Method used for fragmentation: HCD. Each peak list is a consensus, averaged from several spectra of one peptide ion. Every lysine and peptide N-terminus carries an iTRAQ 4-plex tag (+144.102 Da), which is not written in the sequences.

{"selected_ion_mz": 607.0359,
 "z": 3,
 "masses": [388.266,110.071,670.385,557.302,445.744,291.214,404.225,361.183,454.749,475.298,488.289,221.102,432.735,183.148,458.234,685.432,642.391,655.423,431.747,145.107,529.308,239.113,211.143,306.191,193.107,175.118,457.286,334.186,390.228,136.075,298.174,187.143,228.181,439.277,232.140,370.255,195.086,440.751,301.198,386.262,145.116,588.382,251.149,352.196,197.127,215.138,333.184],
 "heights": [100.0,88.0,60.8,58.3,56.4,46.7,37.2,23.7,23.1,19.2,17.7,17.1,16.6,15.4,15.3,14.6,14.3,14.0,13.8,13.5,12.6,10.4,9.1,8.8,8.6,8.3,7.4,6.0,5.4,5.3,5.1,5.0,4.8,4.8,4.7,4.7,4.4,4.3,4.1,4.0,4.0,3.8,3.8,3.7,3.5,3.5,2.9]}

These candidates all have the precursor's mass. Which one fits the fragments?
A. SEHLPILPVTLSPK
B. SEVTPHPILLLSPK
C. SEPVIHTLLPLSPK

C, i.e. SEPVIHTLLPLSPK.

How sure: 99%
Labelled peaks:
* 110.07 = immonium H
* 145.11 = cleaved tag
* 183.15 = internal-LP-CO
* 187.14 = internal-TL-CO
* 197.13 = internal-PV
* 211.14 = internal-LP
* 215.14 = internal-TL
* 221.10 = internal-HT-H2O
* 232.14 = b1
* 239.11 = internal-HT
* 251.15 = internal-IH
* 291.21 = y1
* 298.17 = internal-PLS
* 333.18 = a2
* 334.19 = internal-IHT-H2O
* 352.20 = internal-IHT
* 361.18 = b2
* 370.26 = y2-H2O
* 388.27 = y2
* 404.23 = b6 2+
* 445.74 = b7-H2O 2+
* 454.75 = b7 2+
* 457.29 = y3-H2O
* 458.23 = b3
* 475.30 = y3
* 529.31 = a4
* 557.30 = b4
* 588.38 = y4
* 642.39 = a5
* 670.39 = b5
* 685.43 = y5